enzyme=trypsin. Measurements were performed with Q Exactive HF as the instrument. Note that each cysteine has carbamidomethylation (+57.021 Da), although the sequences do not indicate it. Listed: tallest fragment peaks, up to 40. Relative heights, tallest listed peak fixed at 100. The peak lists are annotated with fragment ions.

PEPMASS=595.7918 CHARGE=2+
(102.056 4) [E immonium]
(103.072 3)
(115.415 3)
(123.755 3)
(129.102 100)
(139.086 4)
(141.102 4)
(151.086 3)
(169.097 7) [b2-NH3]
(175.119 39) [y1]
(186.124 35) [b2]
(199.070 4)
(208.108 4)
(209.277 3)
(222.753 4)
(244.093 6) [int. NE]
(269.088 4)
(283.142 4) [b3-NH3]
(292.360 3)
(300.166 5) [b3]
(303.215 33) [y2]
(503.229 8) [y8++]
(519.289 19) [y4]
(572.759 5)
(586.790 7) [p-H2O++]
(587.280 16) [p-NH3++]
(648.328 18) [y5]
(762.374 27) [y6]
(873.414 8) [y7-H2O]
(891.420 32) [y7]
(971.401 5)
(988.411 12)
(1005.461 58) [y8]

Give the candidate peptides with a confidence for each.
{"GKNENESEKR": "99%"}

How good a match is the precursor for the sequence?
Calculated m/z: 595.7916; error: +0.3 ppm.